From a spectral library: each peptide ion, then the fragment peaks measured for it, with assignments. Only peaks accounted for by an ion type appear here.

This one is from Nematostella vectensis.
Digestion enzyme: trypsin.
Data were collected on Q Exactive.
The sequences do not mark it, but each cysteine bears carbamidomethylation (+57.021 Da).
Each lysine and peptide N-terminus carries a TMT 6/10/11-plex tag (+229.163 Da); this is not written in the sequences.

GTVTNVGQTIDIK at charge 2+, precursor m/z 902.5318
230.17	1000 = intact tag
287.19	89 = b1
360.24	99 = a2
376.27	609 = y1
388.24	284 = b2
459.31	145 = a3
487.31	273 = b3
489.36	911 = y2
588.35	178 = b4
604.38	250 = y3
674.40	56 = a5
702.40	450 = b5
717.47	117 = y4
773.47	152 = a6
801.46	311 = b6
818.52	156 = y5
858.49	111 = b7
986.54	149 = b8
1003.59	349 = y7
1087.59	134 = b9
1102.66	82 = y8
1200.67	60 = b10
1216.71	98 = y9
1315.70	396 = b11
1317.75	134 = y10
1428.78	80 = b12
Estimated confidence: 99%

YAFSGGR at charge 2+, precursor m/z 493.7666
112.09	288 = R-NH3 immonium
120.08	228 = F immonium
136.08	80 = Y immonium
157.11	36 = y1-H2O
158.09	537 = y1-NH3
175.12	513 = y1
215.11	199 = y2-NH3
230.17	1000 = intact tag
232.14	31 = y2
235.11	67 = internal-FS
272.13	191 = y3-NH3
289.16	60 = y3
306.14	46 = internal-AFS
359.17	150 = y4-NH3
365.24	177 = a1
376.19	107 = y4
393.23	319 = b1
436.27	74 = a2
464.27	442 = b2
506.23	68 = y5-NH3
523.26	142 = y5
577.27	44 = y6-NH3
583.34	99 = a3
594.30	367 = y6
611.34	357 = b3
670.37	45 = a4
680.36	42 = b4-H2O
698.37	232 = b4
737.38	50 = b5-H2O
755.39	215 = b5
784.42	51 = a6
812.41	108 = b6
Estimated confidence: 99%

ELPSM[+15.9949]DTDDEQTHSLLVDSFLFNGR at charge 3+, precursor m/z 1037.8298
101.07	81 = Q immonium
102.06	45 = E immonium
110.07	1000 = H immonium
120.08	130 = F immonium
158.09	48 = y1-NH3
175.12	134 = y1
211.12	83 = internal-TH-CO
217.08	43 = internal-DT
225.10	121 = internal-HS
230.17	252 = intact tag
232.14	72 = y2
239.11	104 = internal-TH
329.16	50 = y3-NH3
331.22	143 = a1
346.18	96 = y3
359.21	542 = b1
444.30	137 = a2
472.30	587 = b2
493.25	129 = y4
606.33	71 = y5
628.38	49 = a4
656.38	127 = b4
752.90	49 = y13^2
803.42	62 = b5
840.43	581 = y7
854.44	145 = b6-CH4SO
955.46	323 = y8
1016.49	47 = precursor-CH4SO^3
1019.49	45 = b7
1054.53	367 = y9
1070.52	100 = b8-CH4SO
1167.61	320 = y10
1185.55	142 = b9-CH4SO
1249.54	60 = b9
1280.70	237 = y11
1314.59	72 = b10-CH4SO
1367.73	373 = y12
1378.58	59 = b10
1442.64	65 = b11-CH4SO
1486.78	64 = y13-H2O
1504.78	117 = y13
1505.79	128 = y13 iso1
1543.69	68 = b12-CH4SO
1589.66	49 = b12-H2O
1605.84	52 = y14
1607.68	57 = b12
1767.78	92 = b14-CH4SO
1813.77	87 = b14-H2O
1831.78	67 = b14
1926.85	53 = b15-H2O
Estimated confidence: 99%